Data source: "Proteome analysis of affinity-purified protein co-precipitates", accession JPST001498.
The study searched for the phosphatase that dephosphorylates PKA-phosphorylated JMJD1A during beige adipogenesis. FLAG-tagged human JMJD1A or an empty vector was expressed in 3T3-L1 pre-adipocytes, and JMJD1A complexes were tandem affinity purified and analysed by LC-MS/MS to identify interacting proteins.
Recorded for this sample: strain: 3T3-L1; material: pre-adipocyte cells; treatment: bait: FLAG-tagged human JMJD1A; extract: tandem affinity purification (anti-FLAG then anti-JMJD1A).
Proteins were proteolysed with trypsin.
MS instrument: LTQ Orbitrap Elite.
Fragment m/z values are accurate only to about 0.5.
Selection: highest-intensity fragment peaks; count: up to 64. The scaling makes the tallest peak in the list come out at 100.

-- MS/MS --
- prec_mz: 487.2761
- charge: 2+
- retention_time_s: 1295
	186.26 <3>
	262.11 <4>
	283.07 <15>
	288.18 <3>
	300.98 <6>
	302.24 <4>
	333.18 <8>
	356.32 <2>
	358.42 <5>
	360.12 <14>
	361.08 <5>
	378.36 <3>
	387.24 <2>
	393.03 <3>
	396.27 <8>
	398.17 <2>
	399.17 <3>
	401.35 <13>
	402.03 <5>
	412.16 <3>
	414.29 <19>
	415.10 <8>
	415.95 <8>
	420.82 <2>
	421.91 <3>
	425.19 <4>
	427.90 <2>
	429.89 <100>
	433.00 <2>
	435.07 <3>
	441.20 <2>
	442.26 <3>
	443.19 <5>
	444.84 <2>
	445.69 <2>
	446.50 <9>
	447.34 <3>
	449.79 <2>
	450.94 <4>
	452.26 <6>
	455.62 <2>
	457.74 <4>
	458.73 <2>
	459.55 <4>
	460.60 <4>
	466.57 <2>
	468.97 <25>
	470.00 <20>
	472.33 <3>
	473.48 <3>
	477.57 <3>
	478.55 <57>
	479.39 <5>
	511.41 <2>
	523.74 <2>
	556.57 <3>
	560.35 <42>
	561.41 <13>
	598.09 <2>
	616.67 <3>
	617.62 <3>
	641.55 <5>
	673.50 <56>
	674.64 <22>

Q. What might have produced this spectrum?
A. DGKLNLASR (confidence 0.99)

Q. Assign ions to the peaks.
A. 262.11 (y2); 283.07 (b3-H2O); 333.18 (y3); 396.27 (b4-H2O); 401.35 (y7++); 414.29 (b4); 429.89 (y8++); 446.50 (y4); 447.34 (y4 iso1); 478.55 (p-H2O++); 560.35 (y5); 561.41 (y5 iso1); 641.55 (b6); 673.50 (y6); 674.64 (y6 iso1)

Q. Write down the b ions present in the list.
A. b4 and b6.